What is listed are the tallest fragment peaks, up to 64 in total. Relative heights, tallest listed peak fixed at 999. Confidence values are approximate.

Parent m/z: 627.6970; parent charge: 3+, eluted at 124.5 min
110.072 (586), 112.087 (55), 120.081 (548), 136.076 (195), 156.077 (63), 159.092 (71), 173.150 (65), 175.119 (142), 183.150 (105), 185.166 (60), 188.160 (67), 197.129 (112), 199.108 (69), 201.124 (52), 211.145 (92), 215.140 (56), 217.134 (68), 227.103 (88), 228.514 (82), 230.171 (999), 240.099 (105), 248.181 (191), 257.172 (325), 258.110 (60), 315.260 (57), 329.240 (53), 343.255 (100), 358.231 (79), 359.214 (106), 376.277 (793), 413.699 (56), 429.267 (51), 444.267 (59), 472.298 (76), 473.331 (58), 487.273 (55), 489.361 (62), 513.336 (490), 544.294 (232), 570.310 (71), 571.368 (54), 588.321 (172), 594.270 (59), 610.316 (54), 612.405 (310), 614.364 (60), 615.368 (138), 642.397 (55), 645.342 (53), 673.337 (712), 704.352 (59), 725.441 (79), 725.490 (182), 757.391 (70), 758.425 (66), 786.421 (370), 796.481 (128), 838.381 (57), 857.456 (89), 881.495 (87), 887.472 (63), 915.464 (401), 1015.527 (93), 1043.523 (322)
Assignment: (+229.16)-QADEIEQILVHK(+229.16) [near certain]
Mods: a TMT 6/10/11-plex tag on the N-terminus and a TMT 6/10/11-plex tag on K12
Molecular formula: C78[13C]8H143N19[15N]2O25
Cleavages seen: 11 of 11
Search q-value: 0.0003
Labelled peaks: immonium H 110.072; tag ion 230.171; internal-EQ-H2O 240.099; y2++ 257.172; internal-EQ 258.110; b1 358.231; y1 376.277; b2 429.267; y2 513.336; b3 544.294; y3 612.405; a4 645.342; b4 673.337; y4 725.490; a5 758.425; b5 786.421; a6 887.472; b6 915.464; a7 1015.527; b7 1043.523

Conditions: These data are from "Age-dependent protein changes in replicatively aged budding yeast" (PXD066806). Taxon: Saccharomyces cerevisiae. Sample details: strain: BY4743 (diploid); material: isolated nuclei. Cleaved with trypsin. Instrument = Q Exactive.